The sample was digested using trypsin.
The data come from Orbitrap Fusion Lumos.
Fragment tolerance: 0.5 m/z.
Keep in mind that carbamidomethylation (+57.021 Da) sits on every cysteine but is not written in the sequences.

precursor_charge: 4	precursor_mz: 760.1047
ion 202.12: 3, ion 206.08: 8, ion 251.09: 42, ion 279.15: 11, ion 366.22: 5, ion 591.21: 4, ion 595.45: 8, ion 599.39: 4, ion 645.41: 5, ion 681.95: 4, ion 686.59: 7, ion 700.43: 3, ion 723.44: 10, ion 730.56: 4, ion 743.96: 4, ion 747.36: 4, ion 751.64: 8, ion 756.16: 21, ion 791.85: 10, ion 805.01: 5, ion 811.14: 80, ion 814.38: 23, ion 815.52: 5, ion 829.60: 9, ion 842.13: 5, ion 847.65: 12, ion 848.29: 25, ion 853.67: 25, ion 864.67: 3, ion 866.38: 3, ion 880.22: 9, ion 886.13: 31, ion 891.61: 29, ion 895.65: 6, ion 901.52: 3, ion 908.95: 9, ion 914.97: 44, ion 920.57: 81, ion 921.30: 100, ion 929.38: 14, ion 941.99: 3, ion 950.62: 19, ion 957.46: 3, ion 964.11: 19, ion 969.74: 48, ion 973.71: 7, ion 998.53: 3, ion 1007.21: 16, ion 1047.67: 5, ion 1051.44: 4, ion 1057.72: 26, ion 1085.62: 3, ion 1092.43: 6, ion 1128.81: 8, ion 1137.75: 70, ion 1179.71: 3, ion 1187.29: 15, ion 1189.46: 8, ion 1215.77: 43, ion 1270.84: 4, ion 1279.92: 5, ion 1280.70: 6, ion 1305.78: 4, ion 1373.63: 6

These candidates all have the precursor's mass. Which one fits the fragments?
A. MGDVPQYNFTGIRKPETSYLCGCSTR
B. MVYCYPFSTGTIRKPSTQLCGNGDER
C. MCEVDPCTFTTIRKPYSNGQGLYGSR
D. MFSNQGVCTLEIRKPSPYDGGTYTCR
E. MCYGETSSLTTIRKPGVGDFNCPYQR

MFSNQGVCTLEIRKPSPYDGGTYTCR (D). Series b and y, matched ions: 5 for A, 6 for B, 8 for C, 29 for D and 7 for E.

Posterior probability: 0.99
Peak labels: 599.39 [y4], 700.43 [y5], 814.38 [y7], 929.38 [y8], 1092.43 [y9], 1189.46 [y10], 595.45 [y10(2+)], 1373.63 [y12], 751.64 [y13(2+)], 829.60 [y14(2+)], 886.13 [y15(2+)], 950.62 [y16(2+)], 1007.21 [y17(2+)], 1057.72 [y18(2+)], 1137.75 [y19(2+)], 1187.29 [y20(2+)], 791.85 [y20(3+)], 1215.77 [y21(2+)], 811.14 [y21(3+)], 1279.92 [y22(2+)], 853.67 [y22(3+)], 891.61 [y23(3+)], 920.57 [y24(3+)], 969.74 [y25(3+)], 279.15 [b2], 366.22 [b3], 973.71 [b17(2+)], 1128.81 [y19-H2O(2+)], 847.65 [y22-H2O(3+)], 747.36 [b7-NH3], 251.09 [a2], 815.52 [y7+i]